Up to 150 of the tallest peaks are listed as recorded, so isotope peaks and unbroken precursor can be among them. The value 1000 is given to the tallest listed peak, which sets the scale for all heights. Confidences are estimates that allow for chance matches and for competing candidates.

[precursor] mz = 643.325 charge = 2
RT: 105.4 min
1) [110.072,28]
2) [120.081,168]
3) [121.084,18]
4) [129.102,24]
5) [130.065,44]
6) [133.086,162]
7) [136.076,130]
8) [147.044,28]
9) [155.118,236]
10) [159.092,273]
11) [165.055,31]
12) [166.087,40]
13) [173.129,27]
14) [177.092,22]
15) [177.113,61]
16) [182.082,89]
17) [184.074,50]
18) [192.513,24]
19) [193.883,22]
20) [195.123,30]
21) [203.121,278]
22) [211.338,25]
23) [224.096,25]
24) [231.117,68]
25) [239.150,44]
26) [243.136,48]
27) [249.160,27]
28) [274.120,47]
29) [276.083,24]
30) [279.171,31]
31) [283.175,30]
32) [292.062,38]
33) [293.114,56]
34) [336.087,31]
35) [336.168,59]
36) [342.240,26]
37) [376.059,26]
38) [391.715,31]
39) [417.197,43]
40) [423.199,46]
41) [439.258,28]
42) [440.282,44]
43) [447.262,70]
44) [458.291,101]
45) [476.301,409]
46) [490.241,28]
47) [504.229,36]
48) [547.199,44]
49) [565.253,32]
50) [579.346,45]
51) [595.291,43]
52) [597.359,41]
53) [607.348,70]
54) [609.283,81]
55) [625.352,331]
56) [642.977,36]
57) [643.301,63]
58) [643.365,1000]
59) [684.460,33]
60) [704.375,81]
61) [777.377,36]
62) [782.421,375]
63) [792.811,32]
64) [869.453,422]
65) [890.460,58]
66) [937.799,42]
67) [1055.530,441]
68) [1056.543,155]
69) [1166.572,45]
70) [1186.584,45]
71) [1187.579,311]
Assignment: VMWSPTHPALF
Estimated confidence: firm
Modified residues: none
Formula: C62H88N14O14S
Theoretical neutral mass: 1284.6325 Da
Intensity explained: 38%
Source protein: Cytoplasmic dynein 1 intermediate chain 2 (DYNC1I2, Q13409)
Location: 530-540
Species: Homo sapiens
Neutral mass: 1284.635 Da
Peaks accounted for:
m/z 166.087: y1+
m/z 279.171: y2+
m/z 447.262: y4+
m/z 782.421: y7+
m/z 391.715: y7++
m/z 869.453: y8+
m/z 1055.530: y9+
m/z 1186.584: y10+
m/z 231.117: b2+
m/z 417.197: b3+
m/z 504.229: b4+
m/z 203.121: a2+
m/z 274.120: int WS
m/z 336.168: int PTH
m/z 423.199: int SPTH
m/z 110.072: immonium H
m/z 120.081: immonium F
m/z 159.092: immonium W
m/z 121.084: immonium F 13C
m/z 1056.543: y9+ 13C

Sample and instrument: The analysed material came from Homo sapiens. Frozen tumour tissue was homogenised and lysed in CHAPS. MHC I complexes were immunoprecipitated with W6/32, eluted with acid and peptides desalted on C18 stage tips. Runs used a nanoLC Aurora 25 cm C18 column with a 106 min gradient on an Orbitrap Ascend in DDA mode. The sample: material: primary tumor tissue (colon); clinical group: gastrointestinal stromal tumor; extract: HLA class I peptides (W6/32 immunoprecipitation). The peptides were measured without protease digestion. The mass spectrometer was Orbitrap Ascend.